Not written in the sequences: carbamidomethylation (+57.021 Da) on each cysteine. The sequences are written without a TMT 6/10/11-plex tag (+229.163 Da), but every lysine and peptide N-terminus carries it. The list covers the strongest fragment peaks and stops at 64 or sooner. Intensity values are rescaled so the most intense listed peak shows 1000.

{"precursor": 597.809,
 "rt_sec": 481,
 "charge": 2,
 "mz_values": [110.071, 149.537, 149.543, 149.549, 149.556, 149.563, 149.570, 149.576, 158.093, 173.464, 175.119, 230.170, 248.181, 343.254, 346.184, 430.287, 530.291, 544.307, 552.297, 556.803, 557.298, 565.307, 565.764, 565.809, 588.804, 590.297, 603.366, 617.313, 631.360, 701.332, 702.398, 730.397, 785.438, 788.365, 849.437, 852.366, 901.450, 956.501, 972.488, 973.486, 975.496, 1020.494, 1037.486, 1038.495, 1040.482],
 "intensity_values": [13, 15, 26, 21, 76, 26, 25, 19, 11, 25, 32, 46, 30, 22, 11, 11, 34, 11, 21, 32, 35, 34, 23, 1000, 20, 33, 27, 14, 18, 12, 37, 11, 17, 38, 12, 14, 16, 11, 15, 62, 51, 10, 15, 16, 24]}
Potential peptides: {"LSSNAM[Oxidation]GNR": "fairly high"}
Modifications: oxidation on M6
Theoretical neutral mass: 1193.6026 Da
Intensity explained: 65%
Cleavages seen: 6 of 8
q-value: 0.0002
Organism: Chaetomium thermophilum
Measured neutral mass: 1193.603 Da
Ion assignments: 158.09: y1-NH3, 175.12: y1, 230.17: whole tag, 343.25: b1, 346.18: y3, 430.29: b2, 565.81: precursor-CH4SO^2+, 588.80: precursor-H2O^2+, 603.37: a4, 631.36: b4, 701.33: y7-CH4SO, 702.40: b5, 785.44: b6-CH4SO, 788.37: y8-CH4SO, 849.44: b6, 852.37: y8, 956.50: b8-CH4SO, 1020.49: b8

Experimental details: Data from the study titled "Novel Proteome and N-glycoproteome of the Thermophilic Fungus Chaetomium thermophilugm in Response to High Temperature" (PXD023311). The sample was taken from Thermochaetoides thermophila. Sample details: strain: CGMCC 3.17990; material: mycelium; medium: CCM medium; time: 3 days growth; temperature: 30, 50 and 55 °C mixed in one TMT set; fraction: 15. The protease used was trypsin. Spectra were acquired by HCD fragmentation; the instrument was Q Exactive Plus.